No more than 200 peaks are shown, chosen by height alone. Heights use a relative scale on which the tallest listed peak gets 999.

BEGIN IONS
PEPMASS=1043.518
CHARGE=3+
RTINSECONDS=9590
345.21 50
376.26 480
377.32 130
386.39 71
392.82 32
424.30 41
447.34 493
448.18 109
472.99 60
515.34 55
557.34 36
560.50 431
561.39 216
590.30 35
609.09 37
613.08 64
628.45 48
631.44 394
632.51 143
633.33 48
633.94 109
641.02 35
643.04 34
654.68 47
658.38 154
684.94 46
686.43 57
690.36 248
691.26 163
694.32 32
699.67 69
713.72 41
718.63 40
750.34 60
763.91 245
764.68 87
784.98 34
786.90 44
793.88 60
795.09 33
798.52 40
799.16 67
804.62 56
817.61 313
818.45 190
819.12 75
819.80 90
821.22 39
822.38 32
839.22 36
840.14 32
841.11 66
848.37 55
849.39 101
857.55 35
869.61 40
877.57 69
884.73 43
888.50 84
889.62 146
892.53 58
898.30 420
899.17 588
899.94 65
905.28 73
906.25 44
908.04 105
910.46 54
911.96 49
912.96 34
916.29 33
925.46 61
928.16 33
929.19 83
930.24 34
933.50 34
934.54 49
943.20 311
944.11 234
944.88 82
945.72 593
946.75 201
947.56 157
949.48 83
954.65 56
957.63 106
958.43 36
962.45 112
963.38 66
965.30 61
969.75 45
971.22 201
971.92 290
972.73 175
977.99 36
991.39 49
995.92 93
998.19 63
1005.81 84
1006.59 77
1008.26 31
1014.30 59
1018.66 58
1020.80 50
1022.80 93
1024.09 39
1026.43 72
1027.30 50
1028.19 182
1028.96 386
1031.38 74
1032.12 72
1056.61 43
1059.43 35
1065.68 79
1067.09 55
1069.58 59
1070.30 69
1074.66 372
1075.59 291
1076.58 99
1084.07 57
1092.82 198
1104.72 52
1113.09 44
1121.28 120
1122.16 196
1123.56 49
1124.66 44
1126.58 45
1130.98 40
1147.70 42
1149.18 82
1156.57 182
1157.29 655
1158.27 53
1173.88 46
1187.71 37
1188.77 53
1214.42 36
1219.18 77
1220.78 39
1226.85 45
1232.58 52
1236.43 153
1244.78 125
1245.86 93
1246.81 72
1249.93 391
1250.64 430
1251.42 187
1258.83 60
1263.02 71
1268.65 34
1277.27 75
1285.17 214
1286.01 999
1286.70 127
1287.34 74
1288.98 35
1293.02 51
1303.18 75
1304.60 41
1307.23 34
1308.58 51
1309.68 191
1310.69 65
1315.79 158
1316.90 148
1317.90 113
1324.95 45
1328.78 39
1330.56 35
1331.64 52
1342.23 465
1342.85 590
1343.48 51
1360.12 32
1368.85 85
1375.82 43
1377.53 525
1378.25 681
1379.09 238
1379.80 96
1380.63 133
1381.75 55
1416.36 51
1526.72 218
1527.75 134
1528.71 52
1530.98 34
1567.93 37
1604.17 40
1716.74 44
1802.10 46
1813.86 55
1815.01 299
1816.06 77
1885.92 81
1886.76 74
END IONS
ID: (+229.16)-DQGQC(+57.02)GSC(+57.02)WAFSTVAGIEGAWAIAK(+229.16)
Reliability: almost certain
Runners-up: none found
Formula: C132[13C]8H212N34[15N]2O41S2; Intensity explained: 36%; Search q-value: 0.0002; Protein match: Cysteine proteinase 3 (PAPYR_4422, A0ABQ8UKC4); Position in protein: 124-148; Neutral mass: 3127.532 Da
Marked peaks: y7+ at 945.72; b24++ at 1377.53; y2+ at 447.34; y1+ at 376.26; y3+ at 560.50; b14-H2O++ at 898.30; y4+ at 631.44; b21++ at 1249.93; y8+ at 1074.66; y5+ at 817.61; b15++ at 943.20; y8+ 13C at 1075.59; b16++ at 971.92; b11+ at 1526.72; y3+ 13C at 561.39; b22++ at 1285.17; y7+ 13C at 946.75; b18++ at 1092.82; b17++ at 1028.19; b20++ or y20++ at 1156.57; y11+ at 1315.79; b4+ at 658.38; y21++ at 1236.43; y11+ 13C at 1316.90; y4+ 13C at 632.51; b11+ 13C at 1527.75; y1+ 13C at 377.32; y10+ at 1244.78; b19++ at 1121.28; b7+ at 962.45; y2+ 13C at 448.18; b10+ at 1379.80; y10+ 13C at 1245.86; y6+ at 888.50; b7+ 13C at 963.38; b14+ at 1813.86; b9+ at 1308.58; b1+ at 345.21; y9+ at 1187.71

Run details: The specimen is from Paratrimastix pyriformis. The sample: material: cells; tmt channels: differential centrifugation subcellular fractions (LOPIT). Peptides were produced with trypsin as the protease. Fragmentation was carried out by CID, with Orbitrap Fusion as the instrument. Fragment tolerance: 0.5 m/z.